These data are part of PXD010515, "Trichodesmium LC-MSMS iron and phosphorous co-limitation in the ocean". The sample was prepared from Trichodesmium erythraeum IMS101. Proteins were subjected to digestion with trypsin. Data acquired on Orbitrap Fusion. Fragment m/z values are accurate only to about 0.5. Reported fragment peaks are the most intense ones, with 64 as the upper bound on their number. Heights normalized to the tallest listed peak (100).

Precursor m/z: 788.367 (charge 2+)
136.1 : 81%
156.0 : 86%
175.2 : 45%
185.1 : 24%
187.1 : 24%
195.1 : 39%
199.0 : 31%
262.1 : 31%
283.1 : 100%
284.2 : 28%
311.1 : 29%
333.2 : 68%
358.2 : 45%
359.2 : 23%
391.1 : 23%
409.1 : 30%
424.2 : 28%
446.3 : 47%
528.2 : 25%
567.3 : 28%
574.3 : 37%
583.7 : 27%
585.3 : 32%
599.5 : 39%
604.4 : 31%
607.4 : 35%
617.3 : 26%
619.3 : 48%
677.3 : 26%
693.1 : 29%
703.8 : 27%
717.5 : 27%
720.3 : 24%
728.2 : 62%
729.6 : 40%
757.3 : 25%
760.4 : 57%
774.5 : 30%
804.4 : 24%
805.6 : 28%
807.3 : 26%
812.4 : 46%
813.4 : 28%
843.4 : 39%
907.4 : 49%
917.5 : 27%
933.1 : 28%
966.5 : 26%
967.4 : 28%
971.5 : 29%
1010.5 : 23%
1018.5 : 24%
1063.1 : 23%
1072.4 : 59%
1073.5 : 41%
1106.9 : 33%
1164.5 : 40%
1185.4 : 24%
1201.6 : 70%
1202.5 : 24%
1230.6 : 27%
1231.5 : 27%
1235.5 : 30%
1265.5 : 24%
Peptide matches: {"FYETQM[+15.9949]WQIASR": "99%"}
Mods: oxidation on M6; Calculated monoisotopic mass: 1574.7188 Da; Share of listed intensity explained: 26%; Protein: Glycogen synthase (glgA, Q113E3); Protein's organism: Trichodesmium erythraeum; Neutral mass: 1574.719 Da; Residues whose order the peaks leave open: F1-Y2, E3-Q5
Peaks accounted for: 175.2 is y1, 262.1 is y2, 333.2 is y3, 446.3 is y4, 574.3 is y5, 760.4 is y6, 907.4 is y7, 1265.5 is y10, 311.1 is b2, 1018.5 is y8-NH3, 283.1 is a2, 136.1 is imm Y